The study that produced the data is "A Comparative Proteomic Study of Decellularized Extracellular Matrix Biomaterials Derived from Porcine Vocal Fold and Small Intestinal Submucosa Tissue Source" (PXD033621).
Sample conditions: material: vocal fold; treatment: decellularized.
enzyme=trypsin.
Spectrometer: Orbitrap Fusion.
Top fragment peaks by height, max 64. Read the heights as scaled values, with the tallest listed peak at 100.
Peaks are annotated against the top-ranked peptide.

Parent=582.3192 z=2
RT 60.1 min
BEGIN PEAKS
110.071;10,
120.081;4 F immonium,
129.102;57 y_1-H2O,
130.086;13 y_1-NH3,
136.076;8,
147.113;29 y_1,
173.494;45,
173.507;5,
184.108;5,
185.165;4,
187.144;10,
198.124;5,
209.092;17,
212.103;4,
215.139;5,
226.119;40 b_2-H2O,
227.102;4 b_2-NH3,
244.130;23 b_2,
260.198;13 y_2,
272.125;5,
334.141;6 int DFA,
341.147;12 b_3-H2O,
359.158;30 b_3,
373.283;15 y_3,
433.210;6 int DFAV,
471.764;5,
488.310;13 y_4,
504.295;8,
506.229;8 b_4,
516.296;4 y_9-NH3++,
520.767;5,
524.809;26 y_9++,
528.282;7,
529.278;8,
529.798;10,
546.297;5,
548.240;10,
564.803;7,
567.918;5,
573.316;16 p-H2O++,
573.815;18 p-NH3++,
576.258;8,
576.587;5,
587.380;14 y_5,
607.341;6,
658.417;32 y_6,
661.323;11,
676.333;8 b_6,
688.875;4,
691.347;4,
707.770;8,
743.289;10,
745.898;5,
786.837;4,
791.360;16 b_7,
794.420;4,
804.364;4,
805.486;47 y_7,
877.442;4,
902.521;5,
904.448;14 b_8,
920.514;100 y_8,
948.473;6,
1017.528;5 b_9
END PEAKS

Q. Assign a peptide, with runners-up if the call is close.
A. DKDFAVDIIK, 0.99

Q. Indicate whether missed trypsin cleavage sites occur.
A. Yes: after K2 (1 in all).

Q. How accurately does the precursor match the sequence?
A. From the calculated m/z, 582.3190, an error of +0.4 ppm follows.

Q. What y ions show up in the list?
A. y1, y2, y3, y4, y5, y6, y7, y8 and y9.

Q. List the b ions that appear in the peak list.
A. b2, b3, b4, b6, b7, b8 and b9.